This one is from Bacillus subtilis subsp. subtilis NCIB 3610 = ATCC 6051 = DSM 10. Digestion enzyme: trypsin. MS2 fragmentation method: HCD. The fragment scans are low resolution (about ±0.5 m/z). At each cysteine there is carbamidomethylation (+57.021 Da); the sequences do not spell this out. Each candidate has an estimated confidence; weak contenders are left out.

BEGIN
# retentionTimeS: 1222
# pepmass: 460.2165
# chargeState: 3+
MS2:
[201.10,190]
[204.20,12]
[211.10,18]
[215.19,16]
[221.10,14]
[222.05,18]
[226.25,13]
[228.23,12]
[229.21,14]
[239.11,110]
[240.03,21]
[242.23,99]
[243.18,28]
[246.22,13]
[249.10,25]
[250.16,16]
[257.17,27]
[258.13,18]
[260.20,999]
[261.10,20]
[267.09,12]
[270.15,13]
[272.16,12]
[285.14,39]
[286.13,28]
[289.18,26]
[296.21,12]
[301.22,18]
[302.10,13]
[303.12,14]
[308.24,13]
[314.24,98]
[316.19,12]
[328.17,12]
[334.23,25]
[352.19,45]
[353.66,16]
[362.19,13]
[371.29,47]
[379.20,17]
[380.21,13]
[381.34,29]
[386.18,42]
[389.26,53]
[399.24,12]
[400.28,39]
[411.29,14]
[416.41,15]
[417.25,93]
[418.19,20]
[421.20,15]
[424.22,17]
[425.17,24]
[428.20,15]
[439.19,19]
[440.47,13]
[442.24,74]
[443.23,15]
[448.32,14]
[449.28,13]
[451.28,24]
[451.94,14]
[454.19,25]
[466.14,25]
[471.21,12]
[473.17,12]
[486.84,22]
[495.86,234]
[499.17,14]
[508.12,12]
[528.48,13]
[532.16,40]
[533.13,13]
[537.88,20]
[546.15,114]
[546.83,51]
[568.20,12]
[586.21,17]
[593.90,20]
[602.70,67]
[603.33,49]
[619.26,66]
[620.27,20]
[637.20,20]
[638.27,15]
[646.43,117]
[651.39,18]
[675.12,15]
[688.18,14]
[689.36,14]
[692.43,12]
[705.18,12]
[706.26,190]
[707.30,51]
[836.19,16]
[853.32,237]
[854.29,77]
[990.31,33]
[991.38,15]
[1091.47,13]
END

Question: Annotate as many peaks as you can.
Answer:
260.20 a3
853.32 y7
495.86 y8 2+
706.26 y6
646.43 y11 2+
546.15 y9 2+ or b10 2+
417.25 y3
854.29 y7 M+1
619.26 y5
389.26 b4
707.30 y6 M+1
532.16 y4
990.31 y8
289.18 y2
620.27 y5 M+1
991.38 y8 M+1
533.13 y4 M+1

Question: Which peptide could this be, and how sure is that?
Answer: SSITHFSSDQNR
Certainty: 0.99
Alternatives: none in contention

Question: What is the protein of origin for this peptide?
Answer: Uncharacterized protein YddK (yddK, P96648), residues 99 to 110.

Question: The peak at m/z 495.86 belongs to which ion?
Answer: The signal at m/z 495.86 is annotated y8 2+: the last 8 residues (HFSSDQNR), charge 2+.

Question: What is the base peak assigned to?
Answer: The peak at m/z 260.20 comes from a3, that is, the first 3 residues (SSI), charge 1+, minus CO.

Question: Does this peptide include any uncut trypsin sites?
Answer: The peptide contains none.